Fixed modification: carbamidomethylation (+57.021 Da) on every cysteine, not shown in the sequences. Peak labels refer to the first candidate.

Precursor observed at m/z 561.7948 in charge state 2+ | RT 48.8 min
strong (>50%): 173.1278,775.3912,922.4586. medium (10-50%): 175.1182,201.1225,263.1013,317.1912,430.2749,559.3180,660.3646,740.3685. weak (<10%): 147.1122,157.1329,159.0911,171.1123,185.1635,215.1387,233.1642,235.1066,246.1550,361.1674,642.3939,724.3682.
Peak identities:
| m/z | ion |
|---|---|
| 175.1182 | y1 |
| 246.1550 | y2 |
| 317.1912 | y3 |
| 430.2749 | y4 |
| 559.3180 | y5 |
| 660.3646 | y6 |
| 775.3912 | y7 |
| 922.4586 | y8 |
| 201.1225 | b2 |
| 173.1278 | a2 |
| 235.1066 | FD-CO internal |
| 263.1013 | FD internal |
Best match: SLFDTELAAR (prob. 99%)
Calculated mass: 1121.5717 Da
Bond coverage: 8 of 9
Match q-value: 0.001

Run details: Recorded for this sample: organism: Homo sapiens; material: dental calculus (archaeological); extract: SP3 protein extraction, trypsin digest. The sample was digested using trypsin. The measurements were made on Q Exactive.